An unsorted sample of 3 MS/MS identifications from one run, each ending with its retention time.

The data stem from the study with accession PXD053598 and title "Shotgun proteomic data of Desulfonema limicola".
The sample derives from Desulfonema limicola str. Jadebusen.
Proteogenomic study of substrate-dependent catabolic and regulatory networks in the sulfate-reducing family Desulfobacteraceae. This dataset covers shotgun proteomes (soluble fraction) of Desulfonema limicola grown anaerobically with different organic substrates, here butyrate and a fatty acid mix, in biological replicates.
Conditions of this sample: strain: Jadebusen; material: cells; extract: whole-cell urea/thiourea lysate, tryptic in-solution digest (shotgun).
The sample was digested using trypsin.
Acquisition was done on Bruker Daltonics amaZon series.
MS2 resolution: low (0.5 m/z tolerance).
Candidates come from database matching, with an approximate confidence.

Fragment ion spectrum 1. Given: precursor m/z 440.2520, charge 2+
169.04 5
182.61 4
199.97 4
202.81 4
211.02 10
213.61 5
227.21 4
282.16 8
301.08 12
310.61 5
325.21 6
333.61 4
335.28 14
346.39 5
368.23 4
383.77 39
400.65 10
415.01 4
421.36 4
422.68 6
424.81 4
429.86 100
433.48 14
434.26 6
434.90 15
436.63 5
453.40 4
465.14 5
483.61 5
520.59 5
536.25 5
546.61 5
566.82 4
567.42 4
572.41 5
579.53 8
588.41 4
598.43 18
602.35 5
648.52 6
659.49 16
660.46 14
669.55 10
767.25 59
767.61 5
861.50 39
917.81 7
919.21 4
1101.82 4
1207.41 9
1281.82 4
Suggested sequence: IPAPAEPGK (98%)
Fragment matches: 211.02 b2; 282.16 b3; 301.08 y3; 335.28 y7^2; 383.77 y8^2; 429.86 y4; 579.53 b6; 598.43 y6; 669.55 y7
Recorded at 47.0 min

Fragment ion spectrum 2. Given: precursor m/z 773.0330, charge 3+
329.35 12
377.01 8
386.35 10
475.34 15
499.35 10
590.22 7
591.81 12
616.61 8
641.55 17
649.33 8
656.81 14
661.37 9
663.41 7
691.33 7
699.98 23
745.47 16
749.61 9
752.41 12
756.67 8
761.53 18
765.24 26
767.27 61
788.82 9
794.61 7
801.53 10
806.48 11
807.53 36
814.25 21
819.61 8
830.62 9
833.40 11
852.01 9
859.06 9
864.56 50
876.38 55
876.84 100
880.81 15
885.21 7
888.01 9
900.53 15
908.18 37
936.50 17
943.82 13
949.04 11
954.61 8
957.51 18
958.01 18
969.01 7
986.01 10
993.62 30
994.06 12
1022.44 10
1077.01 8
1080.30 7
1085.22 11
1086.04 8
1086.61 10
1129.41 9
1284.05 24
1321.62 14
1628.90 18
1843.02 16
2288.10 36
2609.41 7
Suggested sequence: ERGDQLALIWTDLDTDAEQK (99%)
Fragment matches: 377.01 b7-H2O^2; 475.34 y4; 590.22 y5; 591.81 b10^2; 661.37 y11^2; 691.33 y6; 699.98 b12^2; 752.41 b7-H2O; 756.67 b13^2; 767.27 p-H2O^3; 806.48 y7; 814.25 b14^2; 864.56 b15^2; 957.51 b17^2; 1022.44 b18^2; 1077.01 b19-H2O^2; 1321.62 y11; 1843.02 b16
Recorded at 151.0 min

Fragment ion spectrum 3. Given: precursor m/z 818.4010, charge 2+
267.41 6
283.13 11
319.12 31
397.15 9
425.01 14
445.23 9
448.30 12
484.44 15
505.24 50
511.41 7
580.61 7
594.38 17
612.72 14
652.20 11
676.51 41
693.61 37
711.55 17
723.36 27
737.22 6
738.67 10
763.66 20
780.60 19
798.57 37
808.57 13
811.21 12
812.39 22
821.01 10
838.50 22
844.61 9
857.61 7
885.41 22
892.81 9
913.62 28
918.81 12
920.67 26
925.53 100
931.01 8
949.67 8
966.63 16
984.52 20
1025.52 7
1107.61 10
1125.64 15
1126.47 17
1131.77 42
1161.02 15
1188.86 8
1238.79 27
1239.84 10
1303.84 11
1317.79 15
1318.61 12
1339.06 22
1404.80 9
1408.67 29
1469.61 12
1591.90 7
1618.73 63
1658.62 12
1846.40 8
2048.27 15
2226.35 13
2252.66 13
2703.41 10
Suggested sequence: NIGILTVSDAFGESGR (99%)
Fragment matches: 267.41 b3-H2O; 319.12 y3; 448.30 y4; 505.24 y5; 511.41 b5; 594.38 b6-H2O; 612.72 b6; 652.20 y6; 676.51 y13^2; 693.61 b7-H2O; 711.55 b7; 723.36 y7; 780.60 b8-H2O; 798.57 b8; 838.50 y8; 913.62 b9; 925.53 y9; 966.63 b10-H2O; 984.52 b10; 1107.61 y11-H2O; 1125.64 y11; 1131.77 b11; 1188.86 b12; 1238.79 y12; 1239.84 y12 M+1; 1317.79 b13; 1318.61 b13 M+1; 1404.80 b14; 1408.67 y14
Recorded at 134.7 min